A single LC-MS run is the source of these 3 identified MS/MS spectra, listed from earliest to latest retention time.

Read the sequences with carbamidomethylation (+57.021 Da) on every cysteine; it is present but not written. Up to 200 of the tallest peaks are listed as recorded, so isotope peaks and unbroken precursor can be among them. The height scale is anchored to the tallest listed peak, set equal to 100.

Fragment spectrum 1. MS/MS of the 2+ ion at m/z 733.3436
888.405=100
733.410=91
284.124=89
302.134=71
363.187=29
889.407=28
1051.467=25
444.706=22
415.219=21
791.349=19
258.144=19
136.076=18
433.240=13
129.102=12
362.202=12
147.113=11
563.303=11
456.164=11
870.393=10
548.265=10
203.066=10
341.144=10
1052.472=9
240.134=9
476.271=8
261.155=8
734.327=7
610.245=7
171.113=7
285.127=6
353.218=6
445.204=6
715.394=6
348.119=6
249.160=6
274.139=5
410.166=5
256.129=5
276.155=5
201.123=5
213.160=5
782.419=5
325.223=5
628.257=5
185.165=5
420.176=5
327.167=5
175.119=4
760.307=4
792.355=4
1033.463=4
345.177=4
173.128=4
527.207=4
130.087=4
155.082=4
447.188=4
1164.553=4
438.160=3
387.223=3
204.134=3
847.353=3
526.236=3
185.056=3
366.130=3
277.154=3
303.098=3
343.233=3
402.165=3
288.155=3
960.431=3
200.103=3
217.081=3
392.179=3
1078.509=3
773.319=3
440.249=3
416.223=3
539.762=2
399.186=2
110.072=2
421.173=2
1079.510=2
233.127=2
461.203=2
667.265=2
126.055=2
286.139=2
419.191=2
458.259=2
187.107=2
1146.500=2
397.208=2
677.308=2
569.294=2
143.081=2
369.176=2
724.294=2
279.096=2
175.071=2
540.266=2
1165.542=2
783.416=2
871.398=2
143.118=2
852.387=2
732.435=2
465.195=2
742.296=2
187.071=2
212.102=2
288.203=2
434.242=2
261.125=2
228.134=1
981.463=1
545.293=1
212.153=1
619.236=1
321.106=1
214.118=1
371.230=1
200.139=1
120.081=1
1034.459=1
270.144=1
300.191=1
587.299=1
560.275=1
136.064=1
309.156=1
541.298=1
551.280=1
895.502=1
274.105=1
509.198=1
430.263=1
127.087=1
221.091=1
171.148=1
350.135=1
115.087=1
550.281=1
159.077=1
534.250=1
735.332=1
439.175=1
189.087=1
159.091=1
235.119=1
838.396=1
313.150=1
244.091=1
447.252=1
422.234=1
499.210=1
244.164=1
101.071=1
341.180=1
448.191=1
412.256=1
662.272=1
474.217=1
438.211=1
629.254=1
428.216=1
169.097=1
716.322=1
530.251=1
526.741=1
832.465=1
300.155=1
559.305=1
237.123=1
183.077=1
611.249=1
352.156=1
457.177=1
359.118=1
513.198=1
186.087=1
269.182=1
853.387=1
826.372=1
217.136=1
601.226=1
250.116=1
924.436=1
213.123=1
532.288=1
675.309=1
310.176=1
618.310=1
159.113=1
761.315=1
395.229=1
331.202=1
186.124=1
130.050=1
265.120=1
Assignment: DSVIYPGGEDATGGK
Confidence in the match: confident, 99%
Mods: none | Precursor error: -0.4 ppm | Order not shown by the fragments: D1-S2
Matched peaks: 127.087 internal PG-CO | 129.102 y1-H2O | 130.087 y1-NH3 | 136.076 imm(Y) | 147.113 y1 | 155.082 internal PG | 175.071 a2 | 185.056 b2-H2O | 185.165 internal VI-CO | 186.124 y2-H2O | 187.071 internal GE | 187.107 y2-NH3 | 203.066 b2 | 204.134 y2 | 212.102 internal PGG | 213.160 internal VI | 233.127 internal YP-CO | 244.091 internal GGE | 249.160 internal IY-CO | 261.125 internal YP | 261.155 y3 | 274.139 a3 | 277.154 internal IY | 284.124 b3-H2O | 285.127 b3-H2O iso1 | 300.191 internal SVI | 302.134 b3 | 341.144 internal PGGE | 345.177 y4-NH3 | 359.118 internal GGED | 362.202 y4 | 387.223 a4 | 397.208 b4-H2O | 415.219 b4 | 416.223 b4 iso1 | 433.240 y5 | 434.242 y5 iso1 | 444.706 y10 2+ | 445.204 y10 2+ iso1 | 526.236 y11 2+ | 526.741 y11 2+ iso1 | 527.207 internal PGGEDA | 530.251 y6-H2O | 548.265 y6 | 560.275 b5-H2O | 677.308 y7 | 716.322 y8-H2O | 791.349 y9 | 792.355 y9 iso1 | 870.393 y10-H2O | 871.398 y10-H2O iso1 | 888.405 y10 | 889.407 y10 iso1 | 1051.467 y11 | 1052.472 y11 iso1 | 1164.553 y12
Another precursor seems to contribute: ASYGEIGDDNVGDR [z=2] - 159.077 b2 | 175.119 y1 | 675.309 y6 | 847.353 y8 | 960.431 y9 | 1146.500 y11

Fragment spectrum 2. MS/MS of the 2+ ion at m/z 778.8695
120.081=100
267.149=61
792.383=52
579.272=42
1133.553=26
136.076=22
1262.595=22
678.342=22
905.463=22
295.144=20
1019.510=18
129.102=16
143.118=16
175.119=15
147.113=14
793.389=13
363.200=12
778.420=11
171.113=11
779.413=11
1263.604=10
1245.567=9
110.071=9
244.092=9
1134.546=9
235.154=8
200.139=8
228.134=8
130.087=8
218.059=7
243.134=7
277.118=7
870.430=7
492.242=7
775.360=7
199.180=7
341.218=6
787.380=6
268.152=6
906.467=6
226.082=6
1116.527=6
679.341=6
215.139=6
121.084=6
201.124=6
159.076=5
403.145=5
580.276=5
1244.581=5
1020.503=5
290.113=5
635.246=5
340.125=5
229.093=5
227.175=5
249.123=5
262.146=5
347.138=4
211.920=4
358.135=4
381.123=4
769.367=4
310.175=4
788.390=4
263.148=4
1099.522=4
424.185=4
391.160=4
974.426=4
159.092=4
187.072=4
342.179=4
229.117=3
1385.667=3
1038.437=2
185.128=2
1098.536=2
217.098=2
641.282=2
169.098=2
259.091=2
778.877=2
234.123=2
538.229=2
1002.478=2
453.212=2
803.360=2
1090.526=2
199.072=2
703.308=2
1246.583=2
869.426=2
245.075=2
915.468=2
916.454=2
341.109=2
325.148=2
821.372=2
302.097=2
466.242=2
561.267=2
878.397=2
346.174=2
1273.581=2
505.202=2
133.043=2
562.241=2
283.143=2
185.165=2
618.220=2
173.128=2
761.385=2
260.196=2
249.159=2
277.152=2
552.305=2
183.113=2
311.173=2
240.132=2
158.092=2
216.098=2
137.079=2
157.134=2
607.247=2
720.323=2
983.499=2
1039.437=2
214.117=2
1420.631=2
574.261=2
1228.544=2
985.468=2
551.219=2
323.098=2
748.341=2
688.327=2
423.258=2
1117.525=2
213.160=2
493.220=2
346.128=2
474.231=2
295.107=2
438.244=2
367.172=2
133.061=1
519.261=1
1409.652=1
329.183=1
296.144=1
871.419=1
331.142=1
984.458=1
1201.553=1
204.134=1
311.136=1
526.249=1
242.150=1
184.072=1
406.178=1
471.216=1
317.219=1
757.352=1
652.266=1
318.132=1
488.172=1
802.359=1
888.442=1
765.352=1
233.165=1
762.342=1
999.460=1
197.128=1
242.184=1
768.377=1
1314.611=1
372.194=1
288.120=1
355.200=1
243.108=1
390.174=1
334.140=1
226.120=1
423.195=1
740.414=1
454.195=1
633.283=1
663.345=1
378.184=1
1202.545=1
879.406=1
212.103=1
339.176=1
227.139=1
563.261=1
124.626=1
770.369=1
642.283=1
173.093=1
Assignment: FFENNLNVSETSR
Confidence in the match: confident, 99%
Mods: none | Precursor error: -1.4 ppm | Order not shown by the fragments: T11-S12
Matched peaks: 120.081 imm(F) | 121.084 imm(F) iso1 | 158.092 y1-NH3 | 175.119 y1 | 200.139 internal NL-CO | 214.117 internal NV | 216.098 internal EN-CO | 226.082 internal EN-H2O | 228.134 internal NL | 229.093 internal NN | 244.092 internal EN | 249.123 internal FE-CO | 267.149 a2 | 268.152 a2 iso1 | 277.118 internal FE | 295.144 b2 | 296.144 b2 iso1 | 318.132 internal SET | 340.125 internal ENN-H2O | 342.179 internal NNL | 346.174 y3-NH3 | 358.135 internal ENN | 363.200 y3 | 391.160 internal FEN | 406.178 b3-H2O | 424.185 b3 | 471.216 internal ENNL | 474.231 y4-H2O | 492.242 y4 | 505.202 internal FENN | 538.229 b4 | 561.267 y5-H2O | 562.241 y5-NH3 | 579.272 y5 | 580.276 y5 iso1 | 635.246 b5-NH3 | 652.266 b5 | 678.342 y6 | 679.341 y6 iso1 | 765.352 b6 | 775.360 y7-NH3 | 792.383 y7 | 793.389 y7 iso1 | 888.442 y8-NH3 | 905.463 y8 | 906.467 y8 iso1 | 1002.478 y9-NH3 | 1019.510 y9 | 1116.527 y10-NH3 | 1117.525 y10-NH3 iso1 | 1133.553 y10 | 1134.546 y10 iso1 | 1244.581 y11-H2O | 1245.567 y11-NH3 | 1262.595 y11 | 1263.604 y11 iso1 | 1409.652 y12

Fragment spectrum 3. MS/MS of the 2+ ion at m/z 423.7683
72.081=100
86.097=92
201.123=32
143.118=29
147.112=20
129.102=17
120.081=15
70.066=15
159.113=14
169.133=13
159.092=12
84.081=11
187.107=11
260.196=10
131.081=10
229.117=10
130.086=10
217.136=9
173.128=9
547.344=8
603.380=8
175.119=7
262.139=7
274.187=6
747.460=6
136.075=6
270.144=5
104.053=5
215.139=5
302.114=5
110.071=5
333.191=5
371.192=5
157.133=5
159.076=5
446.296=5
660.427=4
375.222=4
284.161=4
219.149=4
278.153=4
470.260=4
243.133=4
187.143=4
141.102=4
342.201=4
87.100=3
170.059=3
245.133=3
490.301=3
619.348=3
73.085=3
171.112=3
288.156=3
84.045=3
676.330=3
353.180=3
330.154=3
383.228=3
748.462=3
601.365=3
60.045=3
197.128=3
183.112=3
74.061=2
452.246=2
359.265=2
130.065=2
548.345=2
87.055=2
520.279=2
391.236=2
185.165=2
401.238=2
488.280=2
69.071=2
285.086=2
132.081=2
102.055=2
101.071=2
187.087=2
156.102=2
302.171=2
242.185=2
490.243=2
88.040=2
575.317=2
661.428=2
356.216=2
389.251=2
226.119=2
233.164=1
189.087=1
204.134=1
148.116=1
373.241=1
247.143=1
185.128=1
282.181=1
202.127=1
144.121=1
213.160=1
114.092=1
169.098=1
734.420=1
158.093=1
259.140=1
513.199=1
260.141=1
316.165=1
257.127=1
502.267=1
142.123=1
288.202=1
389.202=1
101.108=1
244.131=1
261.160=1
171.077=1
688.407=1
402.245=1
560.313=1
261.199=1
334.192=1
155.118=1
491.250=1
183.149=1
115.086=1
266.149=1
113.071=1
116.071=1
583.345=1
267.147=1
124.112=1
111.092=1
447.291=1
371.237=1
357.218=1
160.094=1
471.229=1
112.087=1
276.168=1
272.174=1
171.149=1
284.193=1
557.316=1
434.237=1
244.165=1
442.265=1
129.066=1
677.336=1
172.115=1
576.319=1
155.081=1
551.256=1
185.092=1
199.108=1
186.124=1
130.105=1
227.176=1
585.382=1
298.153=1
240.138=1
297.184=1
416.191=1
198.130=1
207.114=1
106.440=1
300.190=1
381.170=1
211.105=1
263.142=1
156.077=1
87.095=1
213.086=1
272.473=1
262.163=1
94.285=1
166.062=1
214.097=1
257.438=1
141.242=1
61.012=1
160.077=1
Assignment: VSITSVLK
Confidence in the match: confident, 99%
Mods: none | Precursor error: -0.2 ppm | Order not shown by the fragments: none
Matched peaks: 60.045 imm(S) | 72.081 imm(V) | 73.085 imm(V) iso1 | 74.061 imm(T) | 84.081 imm(K-NH3) | 86.097 imm(L/I) | 87.100 imm(L/I) iso1 | 101.108 imm(K) | 129.102 y1-H2O | 130.086 y1-NH3 | 130.105 y1-H2O iso1 | 147.112 y1 | 148.116 y1 iso1 | 159.113 a2 | 169.098 b2-H2O | 171.077 internal TS-H2O | 173.128 internal SI-CO | 183.112 internal SI-H2O | 185.165 internal VL-CO | 187.107 b2 | 189.087 internal TS | 201.123 internal SI | 202.127 internal SI iso1 | 213.160 internal VL | 215.139 y4-NH3 2+ | 242.185 y2-H2O | 260.196 y2 | 261.199 y2 iso1 | 270.144 internal TSV-H2O | 282.181 b3-H2O | 284.161 internal SIT-H2O | 288.156 internal TSV | 300.190 b3 | 302.171 internal SIT | 359.265 y3 | 373.241 a4 | 383.228 b4-H2O | 389.202 internal SITS | 401.238 b4 | 402.245 b4 iso1 | 446.296 y4 | 470.260 b5-H2O | 547.344 y5 | 548.345 y5 iso1 | 660.427 y6 | 661.428 y6 iso1 | 747.460 y7 | 748.462 y7 iso1

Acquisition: The protease used was trypsin. What were the spectra measured on? Q Exactive HF.